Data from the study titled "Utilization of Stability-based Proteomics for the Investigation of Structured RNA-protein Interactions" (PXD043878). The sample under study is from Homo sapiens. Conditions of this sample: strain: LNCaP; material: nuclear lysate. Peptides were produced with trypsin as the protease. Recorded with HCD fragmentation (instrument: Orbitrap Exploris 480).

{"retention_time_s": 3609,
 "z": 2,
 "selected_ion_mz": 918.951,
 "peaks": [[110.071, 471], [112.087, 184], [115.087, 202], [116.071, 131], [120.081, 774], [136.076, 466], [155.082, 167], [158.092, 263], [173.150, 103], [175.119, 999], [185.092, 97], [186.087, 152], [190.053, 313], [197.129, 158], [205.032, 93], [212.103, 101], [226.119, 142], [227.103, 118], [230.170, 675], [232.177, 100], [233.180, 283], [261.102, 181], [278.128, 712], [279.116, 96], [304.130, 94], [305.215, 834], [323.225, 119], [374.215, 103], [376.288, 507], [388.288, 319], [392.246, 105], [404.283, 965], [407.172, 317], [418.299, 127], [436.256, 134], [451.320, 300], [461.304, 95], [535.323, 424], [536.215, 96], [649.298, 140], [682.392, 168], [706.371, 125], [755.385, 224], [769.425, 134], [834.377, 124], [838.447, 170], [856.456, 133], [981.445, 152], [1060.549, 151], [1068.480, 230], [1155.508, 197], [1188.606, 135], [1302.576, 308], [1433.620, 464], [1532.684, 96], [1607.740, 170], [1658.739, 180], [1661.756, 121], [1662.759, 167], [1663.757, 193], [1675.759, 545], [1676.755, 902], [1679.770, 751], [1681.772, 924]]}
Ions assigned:
- 175.119: y(1) +R
- 278.128: y(2) +C
- 407.172: y(3) +E
- 536.215: y(4) +E
- 649.298: y(5) +I
- 834.377: y(7) +GQ
- 981.445: y(8) +F
- 1068.480: y(9) +S
- 1155.508: y(10) +S
- 1302.576: y(11) +F
- 1433.620: y(12) +M
- 404.283: b(1) +(tmtpro)-V
- 535.323: b(2) +M
- 682.392: b(3) +F
- 769.425: b(4) +S
- 856.456: b(5) +S
- 1060.549: b(7) +FG
- 1188.606: b(8) +Q
- 158.092: y(1)-NH3
- 261.102: y(2)-NH3
- 838.447: b(5)-H2O
- 376.288: a(1)
- 186.087: internal GQ
- 279.116: internal MF
- 112.087: imm R-NH3
- 120.081: imm F
- 305.215: tag ion
Putative peptide: (tmtpro)-VMFSSFGQIEECR (prob. 99%)
PTMs: a TMTpro tag on the N-terminus | Monoisotopic mass: 1835.8871 Da | Explained intensity: 49% | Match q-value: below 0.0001 | Source protein: CUGBP Elav-like family member 1 (CELF1, Q92879) | Residues whose order the peaks leave open: none